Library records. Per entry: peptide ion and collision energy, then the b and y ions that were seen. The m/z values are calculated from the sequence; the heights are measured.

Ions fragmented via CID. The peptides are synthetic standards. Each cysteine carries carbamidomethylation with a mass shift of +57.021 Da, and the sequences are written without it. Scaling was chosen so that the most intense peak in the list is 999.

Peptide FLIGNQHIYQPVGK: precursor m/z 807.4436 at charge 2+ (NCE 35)
261.160 71 b2
303.203 35 y3
374.244 26 b3
400.255 798 y4
431.265 18 b4
462.259 5 b8++
471.264 28 y8++
528.314 116 y5
535.293 14 y9++
545.308 33 b5
592.315 65 y10++
620.825 506 y11++
656.346 109 b11++
673.367 71 b6
677.367 999 y12++
691.377 500 y6
705.880 52 b12++
733.909 74 y13++
734.391 128 b13++
810.426 50 b7
923.510 416 b8
941.520 376 y8
1069.579 132 y9
1086.573 303 b9
1183.622 77 y10
1214.632 973 b10
1240.643 269 y11
1311.684 14 b11
1353.727 101 y12
1410.753 237 b12
1466.811 1 y13
1467.774 47 b13

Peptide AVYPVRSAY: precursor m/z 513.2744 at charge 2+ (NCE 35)
171.113 52 b2
182.081 41 y1
253.118 3 y2
298.164 1 y5++
334.176 231 b3
340.150 5 y3
343.703 1 b6++
346.690 51 y6++
387.219 1 b7++
422.737 49 b8++
428.222 999 y7++
431.229 5 b4
477.756 5 y8++
496.251 13 y4
530.297 7 b5
595.320 13 y5
686.398 12 b6
692.373 620 y6
773.430 3 b7
844.468 100 b8
855.436 233 y7

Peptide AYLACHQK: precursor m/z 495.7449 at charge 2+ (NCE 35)
147.113 52 y1
235.108 870 b2
275.171 92 y2
286.634 98 y4++
322.153 122 y5++
348.192 327 b3
378.695 747 y6++
412.230 279 y3
419.229 307 b4
422.692 211 b7++
572.261 712 y4
579.260 242 b5
643.298 999 y5
716.318 228 b6
756.382 960 y6
844.377 230 b7

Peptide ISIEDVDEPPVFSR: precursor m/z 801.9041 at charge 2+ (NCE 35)
262.151 21 y2
314.207 3 b3
409.219 166 y3
416.222 1 y7++
443.250 39 b4
508.288 10 y4
523.269 4 y9++
558.277 36 b5
580.783 1 y10++
605.341 46 y5
645.304 7 y11++
657.345 68 b6
701.846 57 y12++
702.393 999 y6
745.362 11 y13++
772.372 104 b7
831.436 175 y7
901.415 218 b8
946.463 450 y8
998.468 14 b9
1045.531 91 y9
1095.520 4 b10
1160.558 123 y10
1194.589 121 b11
1289.601 54 y11
1341.657 29 b12
1402.685 6 y12
1428.689 9 b13
1489.717 2 y13

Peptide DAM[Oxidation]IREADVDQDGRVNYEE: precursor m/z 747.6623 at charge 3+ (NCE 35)
277.103 31 y2
302.150 1 b5++
334.107 8 b3
402.189 5 b7++
405.193 1 y6++
440.166 41 y3
447.191 5 b4
459.703 17 b8++
491.217 14 y8++
509.237 53 b9++
554.209 45 y4
555.247 54 y9++
566.751 27 b10++
603.292 19 b5
612.760 104 y10++
630.780 68 b11++
653.278 63 y5
662.294 57 y11++
688.293 30 b12++
716.804 25 b13++
719.808 39 y12++
732.334 13 b6
755.326 3 y13++
794.855 223 b14++
803.372 41 b7
809.379 20 y6
819.848 34 y14++
844.389 325 b15++
866.400 39 y7
897.898 20 y15++
901.410 342 b16++
918.399 73 b8
954.440 33 y16++
981.427 96 y8
982.942 710 b17++
1017.467 94 b9
1027.958 13 y17++
1047.463 999 b18++
1063.476 10 y18++
1109.486 17 y9
1132.494 40 b10
1224.513 43 y10
1260.552 10 b11
1323.581 2 y11
1375.579 5 b12
1438.608 2 y12
1588.702 1 b14